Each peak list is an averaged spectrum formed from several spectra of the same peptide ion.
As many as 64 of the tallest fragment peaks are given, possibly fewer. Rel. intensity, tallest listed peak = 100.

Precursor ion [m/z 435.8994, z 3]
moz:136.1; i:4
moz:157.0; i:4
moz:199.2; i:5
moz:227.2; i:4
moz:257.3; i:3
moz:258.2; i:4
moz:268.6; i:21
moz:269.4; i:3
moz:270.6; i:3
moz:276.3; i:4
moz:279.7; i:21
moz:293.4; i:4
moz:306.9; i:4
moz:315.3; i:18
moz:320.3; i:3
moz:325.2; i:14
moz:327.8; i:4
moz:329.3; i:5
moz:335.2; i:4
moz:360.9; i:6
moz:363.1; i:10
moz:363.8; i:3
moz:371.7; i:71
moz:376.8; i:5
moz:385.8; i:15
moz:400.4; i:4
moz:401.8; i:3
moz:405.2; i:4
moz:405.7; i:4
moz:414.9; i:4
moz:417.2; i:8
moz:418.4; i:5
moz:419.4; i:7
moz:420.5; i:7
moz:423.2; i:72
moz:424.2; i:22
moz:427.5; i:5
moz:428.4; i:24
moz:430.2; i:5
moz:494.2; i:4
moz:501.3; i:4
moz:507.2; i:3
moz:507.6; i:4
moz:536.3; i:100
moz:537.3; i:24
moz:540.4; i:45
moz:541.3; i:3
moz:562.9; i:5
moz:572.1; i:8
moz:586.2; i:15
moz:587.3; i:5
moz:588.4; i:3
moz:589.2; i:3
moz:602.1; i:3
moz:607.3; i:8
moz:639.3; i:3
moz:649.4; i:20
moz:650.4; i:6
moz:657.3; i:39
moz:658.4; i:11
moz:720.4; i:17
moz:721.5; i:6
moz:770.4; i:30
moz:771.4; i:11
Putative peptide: YEHGVAILFEK (very strong, 99%)
Modifications: none
Chemical formula: C62H92N14O17
Share of listed intensity explained: 56%
Bonds covered: 5 of 10
From protein: Vacuolar transporter chaperone complex subunit 2 (vtc2, O13718)
Marked peaks: 423.2 is y(3); 536.3 is y(4); 268.6 is y(4) 2+; 649.4 is y(5); 325.2 is y(5) 2+; 720.4 is y(6); 360.9 is y(6) 2+; 430.2 is b(3); 586.2 is b(5); 657.3 is b(6); 770.4 is b(7); 385.8 is b(7) 2+; 405.2 is y(3)-H2O; 639.3 is b(6)-H2O; 424.2 is y(3) M+1; 537.3 is y(4) M+1; 587.3 is b(5) M+1; 650.4 is y(5) M+1; 658.4 is b(6) M+1; 721.5 is y(6) M+1; 771.4 is b(7) M+1

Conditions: Organism of origin: Schizosaccharomyces pombe. Fragmentation used: CID. Low-resolution MS/MS; allow 0.5 m/z on fragment masses.